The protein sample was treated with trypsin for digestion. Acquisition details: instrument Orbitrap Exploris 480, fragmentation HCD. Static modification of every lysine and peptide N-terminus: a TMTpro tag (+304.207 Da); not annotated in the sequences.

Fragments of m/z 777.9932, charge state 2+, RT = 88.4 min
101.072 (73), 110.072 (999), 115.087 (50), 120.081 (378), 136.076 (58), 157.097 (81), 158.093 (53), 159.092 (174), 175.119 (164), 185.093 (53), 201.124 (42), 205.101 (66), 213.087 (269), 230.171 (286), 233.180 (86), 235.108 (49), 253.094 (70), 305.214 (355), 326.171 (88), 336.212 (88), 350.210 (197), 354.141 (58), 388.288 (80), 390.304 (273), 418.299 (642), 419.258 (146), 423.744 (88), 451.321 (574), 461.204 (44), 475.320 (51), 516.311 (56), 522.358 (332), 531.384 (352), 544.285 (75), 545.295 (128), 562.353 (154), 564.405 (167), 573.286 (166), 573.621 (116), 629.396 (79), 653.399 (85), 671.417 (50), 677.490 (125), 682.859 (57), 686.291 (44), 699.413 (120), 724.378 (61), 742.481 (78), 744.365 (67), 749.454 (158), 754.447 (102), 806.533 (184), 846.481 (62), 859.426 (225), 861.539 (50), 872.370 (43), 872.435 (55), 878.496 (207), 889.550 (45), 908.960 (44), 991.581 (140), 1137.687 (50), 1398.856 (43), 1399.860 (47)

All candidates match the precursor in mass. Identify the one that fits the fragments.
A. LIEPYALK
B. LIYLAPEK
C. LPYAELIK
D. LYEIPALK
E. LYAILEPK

Answer: C (LPYAELIK). Looking at matched b and y ions, we get 6 for A, 5 for B, 9 for C, 5 for D and 3 for E.

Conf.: very high, 98%
Peak assignments: 136.076: immonium Y, 305.214: cleaved tag, 390.304: a1, 418.299: b1, 451.321: y1, 461.204: int(PYAE), 564.405: y2, 677.490: y3, 749.454: b4, 806.533: y4, 878.496: b5, 991.581: b6, 1137.687: y7